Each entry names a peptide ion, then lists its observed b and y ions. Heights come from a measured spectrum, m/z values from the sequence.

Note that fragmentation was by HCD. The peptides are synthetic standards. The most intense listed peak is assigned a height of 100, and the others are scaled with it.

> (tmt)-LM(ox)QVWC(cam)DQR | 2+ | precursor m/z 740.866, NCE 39
175.119 14 y1
303.178 100 y2
343.254 17 b1
418.204 2 y3
490.290 3 b2
578.235 2 y4
618.348 5 b3
717.417 4 b4
764.314 4 y5
863.383 2 y6
903.496 1 b5
991.441 3 y7

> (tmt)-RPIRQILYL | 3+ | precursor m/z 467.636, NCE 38
132.102 59 y1
193.639 27 b1++
295.165 51 y2
376.758 45 b4++
386.271 14 b1
440.788 63 b5++
483.324 100 b2
497.330 100 b6++
553.872 90 b7++
635.403 16 b8++
1015.630 8 y8

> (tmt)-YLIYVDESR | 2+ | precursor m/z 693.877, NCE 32
175.119 42 y1
262.151 77 y2
391.194 100 y3
393.234 54 b1
506.221 8 y4
506.318 57 b2
605.289 4 y5
619.402 66 b3
768.352 28 y6
782.465 52 b4
881.436 16 y7
881.533 13 b5
994.520 42 y8
996.560 79 b6
1125.603 28 b7
1212.635 12 b8

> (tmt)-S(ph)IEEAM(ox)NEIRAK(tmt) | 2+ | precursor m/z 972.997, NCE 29
376.276 68 y1
397.169 35 b1
447.313 30 y2
589.332 21 y8++
603.414 25 y3
639.295 26 b3
716.498 100 y4
718.374 17 y10++
768.338 29 b4
774.916 34 y11++
959.584 17 y6
1177.656 27 y8
1306.699 18 y9
1435.741 13 y10

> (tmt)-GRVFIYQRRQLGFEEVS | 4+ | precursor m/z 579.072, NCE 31
106.050 20 y1
660.709 20 b14+++
703.723 100 b15+++
736.746 20 b16+++

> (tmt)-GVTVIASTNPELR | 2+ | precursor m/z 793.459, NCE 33
175.119 53 y1
287.192 38 b1
288.203 100 y2
386.260 64 b2
487.308 52 b3
514.298 26 y4
586.376 74 b4
628.341 8 y5
699.460 60 b5
729.389 9 y6
770.497 42 b6
816.421 25 y7
857.529 16 b7
887.458 46 y8
958.577 9 b8
1000.542 42 y9
1072.620 30 b9
1099.611 19 y10
1200.658 37 y11
1298.715 19 b11
1299.727 15 y12
1411.799 6 b12

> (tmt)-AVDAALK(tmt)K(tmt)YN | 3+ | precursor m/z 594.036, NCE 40
301.207 53 b1
400.276 24 b2
505.824 8 y4++
515.303 100 b3
562.366 5 y5++
564.363 15 b7++
586.340 26 b4
597.884 7 y6++
633.403 36 y7++
653.382 15 y3
657.377 31 b5
690.916 8 y8++
740.450 11 y9++
770.461 15 b6
1010.640 3 y4

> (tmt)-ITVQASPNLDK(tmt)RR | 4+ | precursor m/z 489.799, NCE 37
175.119 35 y1
230.164 25 y3+++
306.201 1 y5+++
343.254 31 b1
344.743 34 y3++
376.566 41 y7+++
402.256 4 y4++
405.577 16 y8+++
429.256 4 y9+++
444.302 100 b2
458.798 5 y5++
471.942 1 y10+++
515.820 12 y6++
543.370 76 b3
564.346 84 y7++
594.693 2 b12+++
607.862 29 y8++
643.381 37 y9++
671.429 33 b4
688.478 2 y3
707.410 10 y10++
742.466 11 b5
807.468 1 y12++
829.498 3 b6
1040.594 1 b8

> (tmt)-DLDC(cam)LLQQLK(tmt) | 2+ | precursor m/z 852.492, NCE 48
345.197 100 b1
376.276 41 y1
458.281 18 b2
489.360 16 y2
573.308 86 b3
617.418 6 y3
733.339 47 b4
745.477 4 y4
846.423 19 b5
858.561 2 y5
959.507 8 b6
1087.566 3 b7

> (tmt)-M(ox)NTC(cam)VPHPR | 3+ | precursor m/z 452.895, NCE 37
175.119 11 y1
205.119 4 y3++
253.645 12 y4++
272.172 36 y2
377.206 7 b1
409.231 13 y3
491.249 11 b2
506.283 100 y4
592.296 15 b3
605.352 9 y5
752.327 13 b4
765.382 4 y6
851.395 3 b5

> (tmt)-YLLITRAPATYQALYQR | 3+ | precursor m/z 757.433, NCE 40
175.119 100 y1
303.178 12 y2
393.234 40 b1
466.241 13 y3
495.321 21 b6++
506.318 56 b2
530.839 5 b7++
579.325 10 y4
614.884 7 b9++
619.402 79 b3
650.362 19 y5
665.408 23 b10++
732.486 37 b4
746.940 17 b11++
778.421 17 y6
810.969 46 b12++
833.533 18 b5
846.488 32 b13++
882.991 7 y15++
903.030 9 b14++
939.533 14 y16++
941.484 16 y7
1042.532 16 y8
1048.591 10 b16++
1113.569 15 y9
1210.621 52 y10
1281.659 23 y11